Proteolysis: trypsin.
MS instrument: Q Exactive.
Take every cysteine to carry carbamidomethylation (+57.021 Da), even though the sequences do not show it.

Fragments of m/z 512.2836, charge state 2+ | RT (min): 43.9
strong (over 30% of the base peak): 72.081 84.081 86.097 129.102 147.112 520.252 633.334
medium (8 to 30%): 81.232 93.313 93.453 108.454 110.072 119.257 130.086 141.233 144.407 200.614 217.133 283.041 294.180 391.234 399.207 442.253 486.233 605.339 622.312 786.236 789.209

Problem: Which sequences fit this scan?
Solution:
* RYAEIPFK: 0.98

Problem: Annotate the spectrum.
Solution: 84.081 -> imm K-NH3 | 86.097 -> imm L/I | 129.102 -> y1-H2O | 130.086 -> y1-NH3 | 147.112 -> y1 | 294.180 -> y2 | 391.234 -> y3 | 520.252 -> b4 | 605.339 -> a5 | 633.334 -> b5

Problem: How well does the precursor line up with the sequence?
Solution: m/z (calc) = 512.2847; error = -2.2 ppm.